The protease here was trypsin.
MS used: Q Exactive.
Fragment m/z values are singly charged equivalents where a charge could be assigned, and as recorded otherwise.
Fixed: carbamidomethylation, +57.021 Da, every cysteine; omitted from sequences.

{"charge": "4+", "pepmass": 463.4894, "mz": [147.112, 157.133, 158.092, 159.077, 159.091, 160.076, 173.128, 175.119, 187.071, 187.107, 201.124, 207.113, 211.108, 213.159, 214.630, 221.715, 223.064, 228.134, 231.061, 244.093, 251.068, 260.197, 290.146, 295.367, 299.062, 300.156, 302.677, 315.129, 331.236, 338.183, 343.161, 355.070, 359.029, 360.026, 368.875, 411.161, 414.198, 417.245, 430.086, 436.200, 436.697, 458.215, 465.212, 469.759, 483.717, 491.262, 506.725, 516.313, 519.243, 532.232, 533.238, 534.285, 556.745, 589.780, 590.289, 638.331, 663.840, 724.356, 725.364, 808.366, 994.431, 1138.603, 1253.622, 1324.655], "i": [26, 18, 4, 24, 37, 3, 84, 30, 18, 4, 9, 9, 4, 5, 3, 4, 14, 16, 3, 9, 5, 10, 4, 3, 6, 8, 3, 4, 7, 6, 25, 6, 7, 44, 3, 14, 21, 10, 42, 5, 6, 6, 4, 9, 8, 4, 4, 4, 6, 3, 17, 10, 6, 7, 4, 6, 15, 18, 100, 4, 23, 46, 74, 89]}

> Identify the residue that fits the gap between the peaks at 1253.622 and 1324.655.
A residue mass of 71.037, that of alanine (A), matches the observed gap of 71.033.

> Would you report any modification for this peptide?
No modifications to list.

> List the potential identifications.
1. VQDAIADAEQRGEHALK (0.99)

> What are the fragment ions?
y1	147.112
b2-NH3	211.108
b2	228.134
y2	260.197
internal-DAI	300.156
internal-QDA	315.129
y3	331.236
b3	343.161
b4	414.198
y8++	469.759
y9++	534.285
b11-H2O++	590.289
y10	1138.603
y11	1253.622
y12	1324.655

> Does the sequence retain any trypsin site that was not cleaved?
1 left uncut: after R11.

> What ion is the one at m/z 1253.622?
The m/z 1253.622 peak is y11, meaning the last 11 residues (DAEQRGEHALK), charge 1+.

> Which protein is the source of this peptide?
Keratin, type II cytoskeletal 2 epidermal (KRT2, P35908, Homo sapiens), residues 420 to 436.